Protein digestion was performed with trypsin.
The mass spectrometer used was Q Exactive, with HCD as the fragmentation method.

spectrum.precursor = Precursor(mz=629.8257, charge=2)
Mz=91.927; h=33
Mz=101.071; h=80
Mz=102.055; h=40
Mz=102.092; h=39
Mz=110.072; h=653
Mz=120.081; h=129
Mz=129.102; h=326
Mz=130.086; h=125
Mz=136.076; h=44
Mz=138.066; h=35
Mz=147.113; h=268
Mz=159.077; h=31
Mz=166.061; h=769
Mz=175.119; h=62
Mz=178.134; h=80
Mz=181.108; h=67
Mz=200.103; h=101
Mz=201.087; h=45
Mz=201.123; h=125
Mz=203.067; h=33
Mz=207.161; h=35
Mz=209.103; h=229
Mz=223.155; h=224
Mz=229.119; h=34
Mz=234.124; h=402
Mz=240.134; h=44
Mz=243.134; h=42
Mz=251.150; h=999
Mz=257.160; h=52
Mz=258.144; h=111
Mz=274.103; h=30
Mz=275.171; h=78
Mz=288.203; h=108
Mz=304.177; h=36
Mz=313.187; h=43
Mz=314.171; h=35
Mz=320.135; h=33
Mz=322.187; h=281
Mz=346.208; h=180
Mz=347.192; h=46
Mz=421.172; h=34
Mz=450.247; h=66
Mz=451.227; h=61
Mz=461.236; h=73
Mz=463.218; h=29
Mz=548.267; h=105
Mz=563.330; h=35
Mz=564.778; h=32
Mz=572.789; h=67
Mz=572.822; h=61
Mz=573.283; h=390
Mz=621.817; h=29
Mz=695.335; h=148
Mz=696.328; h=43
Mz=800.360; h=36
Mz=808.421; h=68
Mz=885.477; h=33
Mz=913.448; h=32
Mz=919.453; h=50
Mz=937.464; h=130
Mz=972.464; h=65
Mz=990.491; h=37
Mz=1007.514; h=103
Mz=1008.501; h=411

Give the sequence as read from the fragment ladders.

Precursor m/z 629.8257, charge 2+, neutral mass 1257.637 Da.

The y ladder begins at 19.018 (water plus a proton) and is read from the C-terminus:
y1 147.113: +128.095 = K
y2 275.171: +128.058 = Q
y3 346.208: +71.037 = A
y4 461.236: +115.028 = D
y5 548.267: +87.031 = S
y6 695.335: +147.068 = F
y7 808.421: +113.086 = L/I
y8 937.464: +129.043 = tentatively E
y9 1008.501: +71.037 = A
Remaining mass between the last y ion and MH+: 250.14 = a gap (could be H + L/I, in either order)

b ladder, read from the N-terminal end, beginning with a proton (1.007):
b2 251.150: +250.143 = a gap (could be H + L/I, in either order)
b3 322.187: +71.037 = A
b4 451.227: +129.040 = tentatively E
b ion 913.448: +462.221 = a gap (residues unknown)
From: last b ion; to: whole peptide (MH+ - H2O); difference: 327.19 = a gap (residues unknown)

That gives <250.143>A<129.040>LFSDAQK; these steps do not settle the rest. L is written for L/I.

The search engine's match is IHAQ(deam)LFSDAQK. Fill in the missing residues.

The gap of 250.143 is IH, calculated 250.143.
The gap of 129.040 is Q(deam), calculated 129.043.
The whole peptide comes to 1257.635 Da, against 1257.637 measured.

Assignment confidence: 99%
Identified fragments: {"101.07": "Q immonium", "110.07": "H immonium", "120.08": "F immonium", "129.10": "y1-H2O", "130.09": "y1-NH3", "147.11": "y1", "181.11": "int HA-CO", "200.10": "int AQ", "201.09": "int AQ(deam)", "203.07": "int SD", "209.10": "int HA", "223.16": "a2", "243.13": "int Q(deam)L", "251.15": "b2", "257.16": "y2-H2O", "258.14": "y2-NH3", "274.10": "int SDA", "275.17": "y2", "304.18": "b3-H2O", "314.17": "int AQ(deam)L", "322.19": "b3", "346.21": "y3", "347.19": "b6-H2O^2+", "421.17": "int FSDA", "451.23": "b4", "461.24": "y4", "463.22": "int LFSD", "548.27": "y5", "573.28": "y10^2+", "695.34": "y6", "808.42": "y7", "913.45": "b8", "919.45": "y8-H2O", "937.46": "y8", "990.49": "y9-H2O", "1008.50": "y9"}